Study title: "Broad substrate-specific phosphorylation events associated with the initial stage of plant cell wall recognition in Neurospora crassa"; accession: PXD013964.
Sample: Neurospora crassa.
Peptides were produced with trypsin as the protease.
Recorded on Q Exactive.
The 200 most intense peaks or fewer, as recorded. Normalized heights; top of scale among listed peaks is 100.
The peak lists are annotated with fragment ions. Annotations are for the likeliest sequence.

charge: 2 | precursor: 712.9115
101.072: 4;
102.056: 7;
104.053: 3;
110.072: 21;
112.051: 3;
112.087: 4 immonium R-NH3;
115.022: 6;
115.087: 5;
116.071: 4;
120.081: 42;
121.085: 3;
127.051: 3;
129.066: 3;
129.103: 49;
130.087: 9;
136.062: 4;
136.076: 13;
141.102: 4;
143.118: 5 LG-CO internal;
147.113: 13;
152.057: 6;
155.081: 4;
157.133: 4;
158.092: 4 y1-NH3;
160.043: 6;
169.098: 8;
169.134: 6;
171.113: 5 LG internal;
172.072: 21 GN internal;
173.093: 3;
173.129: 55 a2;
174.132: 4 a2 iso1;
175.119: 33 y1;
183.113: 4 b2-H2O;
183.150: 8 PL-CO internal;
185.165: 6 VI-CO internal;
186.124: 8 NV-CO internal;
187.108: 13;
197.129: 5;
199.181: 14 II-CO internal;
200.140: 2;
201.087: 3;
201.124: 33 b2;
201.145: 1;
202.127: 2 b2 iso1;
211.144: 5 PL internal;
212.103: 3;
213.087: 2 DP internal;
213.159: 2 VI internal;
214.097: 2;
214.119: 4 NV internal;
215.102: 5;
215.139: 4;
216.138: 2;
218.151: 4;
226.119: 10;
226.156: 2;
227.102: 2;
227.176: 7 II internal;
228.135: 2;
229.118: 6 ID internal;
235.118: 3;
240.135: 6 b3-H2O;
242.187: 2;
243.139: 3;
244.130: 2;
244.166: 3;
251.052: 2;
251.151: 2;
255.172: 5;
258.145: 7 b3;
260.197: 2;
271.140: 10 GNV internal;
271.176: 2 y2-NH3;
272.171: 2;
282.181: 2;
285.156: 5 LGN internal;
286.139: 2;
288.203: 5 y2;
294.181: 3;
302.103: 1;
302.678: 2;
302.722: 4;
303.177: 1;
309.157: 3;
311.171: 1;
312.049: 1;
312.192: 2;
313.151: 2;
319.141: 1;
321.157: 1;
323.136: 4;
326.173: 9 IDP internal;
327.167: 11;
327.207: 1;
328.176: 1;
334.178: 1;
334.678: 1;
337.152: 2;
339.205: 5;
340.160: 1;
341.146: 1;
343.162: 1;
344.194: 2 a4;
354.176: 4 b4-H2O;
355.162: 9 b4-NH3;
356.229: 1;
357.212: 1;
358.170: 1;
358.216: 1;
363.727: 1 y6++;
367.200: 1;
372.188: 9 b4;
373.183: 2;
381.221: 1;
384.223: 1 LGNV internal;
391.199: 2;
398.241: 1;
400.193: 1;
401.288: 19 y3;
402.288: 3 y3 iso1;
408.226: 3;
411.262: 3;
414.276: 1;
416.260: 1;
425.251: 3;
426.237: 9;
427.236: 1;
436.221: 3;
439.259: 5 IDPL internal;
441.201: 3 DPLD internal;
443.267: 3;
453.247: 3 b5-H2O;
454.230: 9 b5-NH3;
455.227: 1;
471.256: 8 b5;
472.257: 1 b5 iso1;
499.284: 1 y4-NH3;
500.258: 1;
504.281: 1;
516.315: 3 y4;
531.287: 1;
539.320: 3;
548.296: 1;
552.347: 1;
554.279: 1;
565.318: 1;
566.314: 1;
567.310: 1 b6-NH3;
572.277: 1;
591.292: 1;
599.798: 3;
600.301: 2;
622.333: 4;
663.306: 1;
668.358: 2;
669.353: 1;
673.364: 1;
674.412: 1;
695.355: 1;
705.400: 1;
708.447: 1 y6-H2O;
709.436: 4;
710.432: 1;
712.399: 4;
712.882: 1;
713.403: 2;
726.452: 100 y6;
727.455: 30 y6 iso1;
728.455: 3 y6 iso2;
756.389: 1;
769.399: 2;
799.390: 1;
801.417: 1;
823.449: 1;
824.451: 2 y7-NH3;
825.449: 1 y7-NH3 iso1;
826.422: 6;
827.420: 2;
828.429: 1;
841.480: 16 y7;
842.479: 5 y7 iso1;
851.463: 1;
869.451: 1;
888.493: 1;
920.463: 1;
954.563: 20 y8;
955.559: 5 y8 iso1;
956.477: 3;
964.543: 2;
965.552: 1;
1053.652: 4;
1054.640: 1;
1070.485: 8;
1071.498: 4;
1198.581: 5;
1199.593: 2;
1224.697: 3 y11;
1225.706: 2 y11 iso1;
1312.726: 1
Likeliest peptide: SLGNVIDPLDIIR
Estimated confidence: very strong
Also possible: n/a
PTMs: none | Formula: C63H109N17O20 | Theoretical neutral mass: 1423.8035 Da | Precursor error: +3.5 ppm | Share of listed intensity explained: 52% | Backbone bonds with an ion: 10 of 12 | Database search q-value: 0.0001